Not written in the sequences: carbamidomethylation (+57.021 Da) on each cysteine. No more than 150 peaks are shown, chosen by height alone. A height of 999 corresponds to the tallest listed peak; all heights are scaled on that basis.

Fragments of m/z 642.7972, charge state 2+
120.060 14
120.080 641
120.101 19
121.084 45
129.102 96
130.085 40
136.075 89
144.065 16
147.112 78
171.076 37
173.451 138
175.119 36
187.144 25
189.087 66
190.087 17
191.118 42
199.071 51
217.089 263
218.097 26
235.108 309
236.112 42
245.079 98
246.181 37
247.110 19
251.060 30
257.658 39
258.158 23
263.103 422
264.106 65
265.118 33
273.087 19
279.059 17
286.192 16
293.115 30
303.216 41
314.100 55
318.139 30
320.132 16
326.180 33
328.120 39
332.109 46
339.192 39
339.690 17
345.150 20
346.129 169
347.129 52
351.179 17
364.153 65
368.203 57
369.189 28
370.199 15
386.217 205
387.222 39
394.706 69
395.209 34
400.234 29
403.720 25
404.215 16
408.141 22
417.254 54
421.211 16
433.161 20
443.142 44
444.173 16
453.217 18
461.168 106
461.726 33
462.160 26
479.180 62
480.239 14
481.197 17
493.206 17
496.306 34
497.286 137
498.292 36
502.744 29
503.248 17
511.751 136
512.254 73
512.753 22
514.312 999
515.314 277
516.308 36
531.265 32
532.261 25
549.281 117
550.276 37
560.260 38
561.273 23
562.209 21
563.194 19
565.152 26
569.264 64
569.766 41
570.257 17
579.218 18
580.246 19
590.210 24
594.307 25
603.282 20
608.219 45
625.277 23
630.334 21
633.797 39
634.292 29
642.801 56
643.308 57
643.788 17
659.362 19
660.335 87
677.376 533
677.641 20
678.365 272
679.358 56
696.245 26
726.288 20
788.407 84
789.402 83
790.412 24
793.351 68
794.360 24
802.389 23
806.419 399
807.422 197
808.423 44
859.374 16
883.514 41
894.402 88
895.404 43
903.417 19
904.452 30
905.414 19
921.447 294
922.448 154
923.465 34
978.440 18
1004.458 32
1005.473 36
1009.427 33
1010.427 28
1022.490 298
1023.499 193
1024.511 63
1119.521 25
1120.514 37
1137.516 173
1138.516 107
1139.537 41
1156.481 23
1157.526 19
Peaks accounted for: 120.080 (Imm-F); 121.084 (Imm-F isotope); 129.102 (y1-H2O); 130.085 (y1-NH3); 136.075 (Imm-Y); 147.112 (y1); 235.108 (a2); 236.112 (a2 isotope); 245.079 (internal DE); 263.103 (b2); 264.106 (b2 isotope); 265.118 (internal EY-CO); 286.192 (y2-NH3); 293.115 (internal EY); 303.216 (y2); 314.100 (internal DTD-H2O); 332.109 (internal DTD); 339.192 (y5(2+)); 339.690 (y5(2+) isotope); 346.129 (internal TDE); 347.129 (internal TDE isotope); 364.153 (b3); 368.203 (internal PNR); 394.706 (y6-H2O(2+)); 395.209 (y6-H2O(2+) isotope); 400.234 (y3-NH3); 408.141 (internal DEY); 417.254 (y3); 461.168 (b4-H2O); 479.180 (b4); 497.286 (y4-NH3); 498.292 (y4-NH3 isotope); 502.744 (y8-H2O(2+)); 503.248 (y8-H2O(2+) isotope); 511.751 (y8(2+)); 512.254 (y8(2+) isotope); 512.753 (y8(2+) 2nd isotope); 514.312 (y4); 515.314 (y4 isotope); 560.260 (y9-H2O(2+)); 569.264 (y9(2+)); 569.766 (y9(2+) isotope); 590.210 (b5-H2O); 608.219 (b5); 633.797 (p-H2O(2+)); 642.801 (p(2+)); 643.308 (p(2+) isotope); 677.376 (y5); 788.407 (y6-H2O); 806.419 (y6); 807.422 (y6 isotope); 808.423 (y6 2nd isotope); 921.447 (y7); 922.448 (y7 isotope); 1005.473 (y8-NH3); 1022.490 (y8); 1023.499 (y8 isotope); 1024.511 (y8 2nd isotope); 1119.521 (y9-H2O); 1137.516 (y9); 1138.516 (y9 isotope)
Best match: FDTDEYPNRK (99%)
Mods: none; Calculated monoisotopic mass: 1283.5782 Da; Peptide ends: one end was not made by the enzyme

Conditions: Sample: Fusobacterium nucleatum subsp. nucleatum ATCC 23726. The sample: strain: ATCC 23726. The protease used was trypsin. The measurements used Orbitrap Fusion as the mass spectrometer and HCD for fragmentation.